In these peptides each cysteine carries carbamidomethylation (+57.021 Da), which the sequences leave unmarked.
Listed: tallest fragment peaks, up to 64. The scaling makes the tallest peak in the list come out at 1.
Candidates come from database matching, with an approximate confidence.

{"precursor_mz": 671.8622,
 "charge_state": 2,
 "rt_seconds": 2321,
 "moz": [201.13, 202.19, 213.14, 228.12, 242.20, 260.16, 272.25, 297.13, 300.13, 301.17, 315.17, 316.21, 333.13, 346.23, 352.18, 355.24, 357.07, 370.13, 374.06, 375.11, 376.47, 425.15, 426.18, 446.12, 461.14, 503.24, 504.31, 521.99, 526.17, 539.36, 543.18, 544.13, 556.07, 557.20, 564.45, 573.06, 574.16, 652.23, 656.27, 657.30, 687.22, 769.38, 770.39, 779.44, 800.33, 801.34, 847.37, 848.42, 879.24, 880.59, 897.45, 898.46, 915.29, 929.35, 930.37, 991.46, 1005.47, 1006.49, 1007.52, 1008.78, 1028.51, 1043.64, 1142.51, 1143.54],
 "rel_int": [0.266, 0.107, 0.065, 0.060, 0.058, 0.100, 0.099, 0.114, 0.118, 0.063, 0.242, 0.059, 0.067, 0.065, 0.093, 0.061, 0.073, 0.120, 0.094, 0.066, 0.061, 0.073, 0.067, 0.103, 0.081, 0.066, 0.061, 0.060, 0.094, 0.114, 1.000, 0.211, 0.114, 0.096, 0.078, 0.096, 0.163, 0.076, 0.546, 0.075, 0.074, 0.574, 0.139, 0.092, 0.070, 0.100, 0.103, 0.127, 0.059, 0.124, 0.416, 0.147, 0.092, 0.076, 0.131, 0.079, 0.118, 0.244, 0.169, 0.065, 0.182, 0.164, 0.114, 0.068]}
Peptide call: ISNMQLLPAAER 0.99
Chemical formula: C57H99N17O18S | Monoisotopic mass: 1341.7075 Da | Mass error: +1.8 ppm | Bond coverage: 7 of 11 | From protein: Plipastatin synthase subunit B (ppsB, P39846) | Residues: 1472-1483 | Organism: Bacillus subtilis
Peak annotations: 201.13 -> b2, 297.13 -> b3-H2O, 315.17 -> b3, 357.07 -> y3-H2O, 375.11 -> y3, 446.12 -> y4 or b4, 526.17 -> y5-NH3, 543.18 -> y5, 544.13 -> y5 M+1, 574.16 -> b5, 656.27 -> y6, 657.30 -> y6 M+1, 687.22 -> b6, 769.38 -> y7, 770.39 -> y7 M+1, 800.33 -> b7, 897.45 -> y8, 898.46 -> y8 M+1, 1028.51 -> y9, 1142.51 -> y10, 1143.54 -> y10 M+1

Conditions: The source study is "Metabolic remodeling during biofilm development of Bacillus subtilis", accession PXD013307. The sample material stems from Bacillus subtilis subsp. subtilis NCIB 3610 = ATCC 6051 = DSM 10. Recorded for this sample: strain: NCIB 3610; material: pellicle biofilm cells; time: 28 h. Peptides were produced with trypsin as the protease. Fragmentation type: HCD. The fragment scans are low resolution (about ±0.5 m/z).